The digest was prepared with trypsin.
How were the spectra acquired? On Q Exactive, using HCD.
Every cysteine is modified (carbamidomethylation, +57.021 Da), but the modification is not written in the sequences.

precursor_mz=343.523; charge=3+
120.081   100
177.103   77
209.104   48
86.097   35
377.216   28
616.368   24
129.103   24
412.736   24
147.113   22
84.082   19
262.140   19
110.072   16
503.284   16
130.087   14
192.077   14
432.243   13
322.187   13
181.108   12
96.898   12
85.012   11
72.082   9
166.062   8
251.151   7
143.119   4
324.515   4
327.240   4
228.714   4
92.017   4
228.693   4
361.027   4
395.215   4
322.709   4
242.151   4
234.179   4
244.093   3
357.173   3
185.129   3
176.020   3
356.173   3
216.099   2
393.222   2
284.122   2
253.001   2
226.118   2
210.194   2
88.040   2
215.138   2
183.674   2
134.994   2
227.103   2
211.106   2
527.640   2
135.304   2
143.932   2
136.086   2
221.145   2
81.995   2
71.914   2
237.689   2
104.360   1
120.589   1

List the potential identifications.
AHLFGNLEK, 90%

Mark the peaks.
84.082	K-17 immonium
86.097	L/I immonium
110.072	H immonium
120.081	F immonium
129.103	y1-18
130.087	y1-17
147.113	y1
181.108	a2
209.104	b2
251.151	HL internal
322.187	b3
503.284	y4

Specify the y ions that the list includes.
y1 and y4.

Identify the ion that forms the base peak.
m/z 120.081 is labelled F immonium, which refers to the immonium ion of phenylalanine.

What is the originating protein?
Pleckstrin homology domain containing, family G (with RhoGef domain) member 4 (Plekhg4, A0A1L1SU27), residues 805 to 813 (other genes whose proteins hold it: 1).